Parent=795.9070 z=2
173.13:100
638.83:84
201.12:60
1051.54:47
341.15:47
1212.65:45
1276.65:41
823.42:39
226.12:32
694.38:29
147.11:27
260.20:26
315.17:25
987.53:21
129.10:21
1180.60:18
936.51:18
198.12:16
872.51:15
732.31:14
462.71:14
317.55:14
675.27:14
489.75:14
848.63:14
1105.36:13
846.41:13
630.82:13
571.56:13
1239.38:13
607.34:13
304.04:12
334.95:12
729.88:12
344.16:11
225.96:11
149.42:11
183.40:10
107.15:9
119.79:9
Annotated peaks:
129.10  y1-18
147.11  y1
173.13  a2
198.12  int. PQ-28
201.12  b2
226.12  int. PQ
260.20  y2
315.17  b3
341.15  int. PQD
638.83  y11^2
694.38  y6
823.42  y7
872.51  y8-64
936.51  y8
987.53  y9-64
1051.54  y9
1212.65  y11-64
1276.65  y11
Suggested sequence: SINPQDIESM(ox)TVLK
Assignment confidence: confident
Modified residues: oxidation on M10 | Formula: C67H115N17O25S | Theoretical neutral mass: 1589.7971 Da | Error: +1.5 ppm | Bonds covered: 8 of 13 | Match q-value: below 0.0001 | Stretches of unproven order: S1-I2, P4-Q5, S9-V12

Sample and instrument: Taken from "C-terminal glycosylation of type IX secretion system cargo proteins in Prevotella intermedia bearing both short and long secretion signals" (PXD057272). Source organism: Prevotella intermedia ATCC 25611 = DSM 20706. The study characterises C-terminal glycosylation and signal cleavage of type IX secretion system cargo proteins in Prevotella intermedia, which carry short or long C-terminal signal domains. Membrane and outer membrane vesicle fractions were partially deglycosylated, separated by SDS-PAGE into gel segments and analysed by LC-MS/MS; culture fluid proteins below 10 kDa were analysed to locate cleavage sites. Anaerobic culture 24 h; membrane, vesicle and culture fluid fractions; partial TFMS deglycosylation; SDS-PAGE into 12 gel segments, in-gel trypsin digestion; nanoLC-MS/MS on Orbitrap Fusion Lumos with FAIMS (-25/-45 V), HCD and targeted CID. Experimental condition: strain: ATCC 25611; medium: brain-heart infusion and tryptic soy broth with hemin, vitamin K and cysteine; time: 24 h growth. Digestion enzyme: trypsin. Instrument = Orbitrap Fusion Lumos.